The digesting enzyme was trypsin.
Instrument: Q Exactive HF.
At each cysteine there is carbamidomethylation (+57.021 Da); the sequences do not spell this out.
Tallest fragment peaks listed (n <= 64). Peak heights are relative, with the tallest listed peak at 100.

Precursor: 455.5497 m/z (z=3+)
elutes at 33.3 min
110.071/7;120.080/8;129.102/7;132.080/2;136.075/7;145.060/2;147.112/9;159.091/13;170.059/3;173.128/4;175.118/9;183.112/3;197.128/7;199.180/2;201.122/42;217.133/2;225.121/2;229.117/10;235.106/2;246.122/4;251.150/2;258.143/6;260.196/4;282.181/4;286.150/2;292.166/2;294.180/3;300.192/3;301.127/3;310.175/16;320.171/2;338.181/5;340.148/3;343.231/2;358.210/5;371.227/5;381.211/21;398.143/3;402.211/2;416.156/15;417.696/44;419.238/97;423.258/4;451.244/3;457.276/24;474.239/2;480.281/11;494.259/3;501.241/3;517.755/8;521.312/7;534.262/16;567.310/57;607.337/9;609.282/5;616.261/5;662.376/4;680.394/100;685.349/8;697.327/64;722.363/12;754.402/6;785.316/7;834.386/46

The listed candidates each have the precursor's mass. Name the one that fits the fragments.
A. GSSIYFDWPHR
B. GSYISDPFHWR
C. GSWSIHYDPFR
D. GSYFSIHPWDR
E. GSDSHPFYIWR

C. b and y ions that find a matching peak: 2 for A, 2 for B, 9 for C, 2 for D and 2 for E.

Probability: 0.99
Ions assigned: y1 at 175.118, y3 at 419.238, y4 at 534.262, y5 at 697.327, y6 at 834.386, y6 2+ at 417.696, y7 2+ at 474.239, y8 2+ at 517.755, b2 at 145.060, y3-NH3 at 402.211, int SI-CO at 173.128, int SI-H2O at 183.112, int SI at 201.122, int IH at 251.150, int HY at 301.127, int SIH-H2O at 320.171, int SIH at 338.181, int HYD at 416.156, int SIHY at 501.241, imm(H) at 110.071, imm(F) at 120.080, imm(Y) at 136.075, imm(W) at 159.091